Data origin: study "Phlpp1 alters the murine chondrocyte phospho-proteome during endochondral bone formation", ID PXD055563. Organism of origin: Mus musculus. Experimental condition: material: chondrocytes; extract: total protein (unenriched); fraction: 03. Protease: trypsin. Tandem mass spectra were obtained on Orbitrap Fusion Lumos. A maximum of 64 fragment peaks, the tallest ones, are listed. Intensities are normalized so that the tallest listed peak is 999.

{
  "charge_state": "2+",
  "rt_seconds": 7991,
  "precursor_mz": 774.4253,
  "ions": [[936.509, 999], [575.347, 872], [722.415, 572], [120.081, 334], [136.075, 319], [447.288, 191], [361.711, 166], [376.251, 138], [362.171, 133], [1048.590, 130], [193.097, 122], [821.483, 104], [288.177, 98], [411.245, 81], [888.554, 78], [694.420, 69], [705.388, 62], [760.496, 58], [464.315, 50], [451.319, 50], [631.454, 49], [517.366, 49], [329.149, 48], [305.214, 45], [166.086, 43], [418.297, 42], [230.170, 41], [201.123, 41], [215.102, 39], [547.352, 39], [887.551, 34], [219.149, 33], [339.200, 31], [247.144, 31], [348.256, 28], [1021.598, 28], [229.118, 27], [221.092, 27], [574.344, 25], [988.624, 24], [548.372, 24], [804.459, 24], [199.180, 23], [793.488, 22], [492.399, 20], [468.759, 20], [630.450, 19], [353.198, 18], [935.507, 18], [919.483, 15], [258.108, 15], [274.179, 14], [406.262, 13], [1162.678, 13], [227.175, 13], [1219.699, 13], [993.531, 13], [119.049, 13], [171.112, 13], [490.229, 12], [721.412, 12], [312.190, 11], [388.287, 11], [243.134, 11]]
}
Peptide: (+304.21)-AAQFVDLLGYF (0.99)
Modifications: a TMTpro tag on the N-terminus
Chemical formula: C69[13C]7H111N13[15N]2O19
Error: +0.3 ppm
Intensity explained: 78%
Backbone bonds with an ion: 9 of 10
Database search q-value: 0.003
Taxon: Mus musculus
Measured neutral mass: 1546.836 Da
Labelled peaks:
imm(F): 120.08
imm(Y): 136.08
y1: 166.09
internal LG: 171.11
internal GY-CO: 193.10
internal LL-CO: 199.18
internal DL-CO: 201.12
internal VD: 215.10
internal FV-CO: 219.15
internal GY: 221.09
internal LL: 227.18
internal DL: 229.12
internal FV: 247.14
cleaved tag: 305.21
y2: 329.15
a1: 348.26
internal FVD: 362.17
b1: 376.25
b2: 447.29
internal QFVD: 490.23
a3: 547.35
b3: 575.35
a4: 694.42
b4-NH3: 705.39
b4: 722.42
a5: 793.49
b5-NH3: 804.46
b5: 821.48
b6-NH3: 919.48
b6: 936.51
b8: 1162.68
b9: 1219.70